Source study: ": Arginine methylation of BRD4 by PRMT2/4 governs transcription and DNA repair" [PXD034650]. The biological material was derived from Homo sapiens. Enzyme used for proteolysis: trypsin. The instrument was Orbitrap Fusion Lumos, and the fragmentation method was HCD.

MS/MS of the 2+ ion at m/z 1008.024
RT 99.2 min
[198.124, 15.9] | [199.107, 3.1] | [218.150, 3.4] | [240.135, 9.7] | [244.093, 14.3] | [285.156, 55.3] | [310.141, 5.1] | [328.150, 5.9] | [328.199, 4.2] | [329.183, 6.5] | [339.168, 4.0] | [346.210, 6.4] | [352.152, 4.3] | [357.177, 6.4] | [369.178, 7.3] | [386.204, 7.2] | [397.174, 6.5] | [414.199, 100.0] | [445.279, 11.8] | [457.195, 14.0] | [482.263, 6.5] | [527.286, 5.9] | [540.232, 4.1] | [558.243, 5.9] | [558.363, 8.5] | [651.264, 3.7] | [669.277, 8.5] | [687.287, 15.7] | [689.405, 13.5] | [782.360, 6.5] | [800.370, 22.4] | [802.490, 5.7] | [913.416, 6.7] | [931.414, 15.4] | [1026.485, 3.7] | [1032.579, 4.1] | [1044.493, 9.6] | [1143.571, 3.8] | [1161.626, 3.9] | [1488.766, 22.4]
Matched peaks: y2 218.150 | y3 346.210 | y4 445.279 | y5 558.363 | y6 689.405 | y7 802.490 | y9 1032.579 | y10 1161.626 | y13 1488.766 | b2 285.156 | b3 414.199 | b4 527.286 | y3-H2O 328.199 | y3-NH3 329.183 | b3-NH3 397.174 | a3 386.204 | PT internal 199.107 | NE internal 244.093 | PTE-H2O internal 310.141 | PTE internal 328.150 | NEL-H2O internal 339.168 | NEL internal 357.177 | PTEE internal 457.195 | PTEET internal 558.243 | PTEETE internal 687.287
Ranked matches: {"(+57.02)-INELPTEETEIMIVQAK": "70%"}